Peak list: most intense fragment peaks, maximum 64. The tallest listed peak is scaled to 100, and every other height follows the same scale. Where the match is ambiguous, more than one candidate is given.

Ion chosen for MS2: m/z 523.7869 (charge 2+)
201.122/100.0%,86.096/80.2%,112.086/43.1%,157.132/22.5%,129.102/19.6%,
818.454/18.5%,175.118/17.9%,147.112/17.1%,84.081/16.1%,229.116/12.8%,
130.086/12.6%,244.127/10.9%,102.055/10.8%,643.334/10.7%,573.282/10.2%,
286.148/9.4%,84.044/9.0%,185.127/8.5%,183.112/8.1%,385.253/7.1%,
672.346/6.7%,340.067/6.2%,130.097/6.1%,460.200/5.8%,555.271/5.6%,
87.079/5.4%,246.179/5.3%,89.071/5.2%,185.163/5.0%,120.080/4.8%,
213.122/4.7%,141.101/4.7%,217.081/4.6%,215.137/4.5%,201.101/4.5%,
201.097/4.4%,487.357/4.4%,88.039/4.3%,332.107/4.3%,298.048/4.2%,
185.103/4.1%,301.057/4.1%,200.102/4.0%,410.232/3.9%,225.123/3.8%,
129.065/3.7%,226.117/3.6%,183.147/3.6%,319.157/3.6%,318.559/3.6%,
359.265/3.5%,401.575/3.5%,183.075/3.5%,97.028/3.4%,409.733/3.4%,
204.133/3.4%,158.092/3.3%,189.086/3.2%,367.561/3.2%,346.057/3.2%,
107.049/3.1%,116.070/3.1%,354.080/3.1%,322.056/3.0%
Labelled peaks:
201.122: a2
86.096: immonium L/I
129.102: y1-H2O
818.454: y7
147.112: y1
84.081: immonium K-NH3
229.116: b2
130.086: y1-NH3
244.127: int DK
102.055: immonium E
84.044: immonium E-H2O
460.200: int SEDK
246.179: y2
217.081: int SE
487.357: y4
88.039: a1
332.107: int SED
359.265: y3
409.733: y7^2
189.086: int SE-CO
Suggested sequence: DLSEDKIVK [very strong]
Error: -6.0 ppm
Matched intensity: 55%
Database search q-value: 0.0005
Observed mass: 1045.559 Da

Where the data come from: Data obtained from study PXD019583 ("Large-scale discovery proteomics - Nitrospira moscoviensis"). The sample is from Nitrospira moscoviensis. Sample conditions: run type: fraction series; strain: M-1; genome: NZ_CP011801.1; material: cells; medium: NOB mineral salts medium with nitrite; setting: membrane bioreactor, steady state; extract: soluble protein fraction, high pH reversed-phase fractionated; fraction: high pH fraction 1. Cleaved with trypsin. Spectra from Q Exactive.